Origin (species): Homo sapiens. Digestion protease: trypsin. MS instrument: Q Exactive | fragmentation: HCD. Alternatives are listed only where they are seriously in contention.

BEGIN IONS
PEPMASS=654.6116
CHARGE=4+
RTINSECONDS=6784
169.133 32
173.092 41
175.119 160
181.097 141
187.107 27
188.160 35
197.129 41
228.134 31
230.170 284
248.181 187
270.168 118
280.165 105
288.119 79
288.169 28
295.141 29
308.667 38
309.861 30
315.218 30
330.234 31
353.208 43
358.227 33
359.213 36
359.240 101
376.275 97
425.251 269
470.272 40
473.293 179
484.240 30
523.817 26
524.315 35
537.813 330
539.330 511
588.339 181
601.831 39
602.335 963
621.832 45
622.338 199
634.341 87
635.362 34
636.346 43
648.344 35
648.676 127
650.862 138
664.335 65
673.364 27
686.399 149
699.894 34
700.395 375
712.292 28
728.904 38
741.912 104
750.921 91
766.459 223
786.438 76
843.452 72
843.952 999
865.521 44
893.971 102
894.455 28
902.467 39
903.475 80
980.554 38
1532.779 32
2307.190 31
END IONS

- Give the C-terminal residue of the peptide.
  R, arginine.

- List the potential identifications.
  [TMT6plex]-EAGTK[TMT6plex]EEPVTADVINPM[Oxidation]ALR, probable, 90%

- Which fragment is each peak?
  843.952: b12++ | 602.335: b7++ | 539.330: y5-CH4SO | 700.395: b9++ | 537.813: b6++ | 230.170: intact tag | 766.459: y7-CH4SO | 473.293: b5++ | 175.119: y1 | 650.862: b8++ | 741.912: b10-H2O++ | 359.240: y3 | 750.921: b10++ | 288.119: int(TAD) | 786.438: b11++ | 865.521: y8-CH4SO | 173.092: int(TA) | 197.129: int(PV) | 980.554: y9-CH4SO | 359.213: b1 | 169.133: int(PV-CO) | 228.134: int(IN) | 484.240: int(PVTAD)

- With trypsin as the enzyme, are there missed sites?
  1 skipped, after K5.

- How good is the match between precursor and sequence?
  We calculate m/z 654.6083, so the error is +5.0 ppm.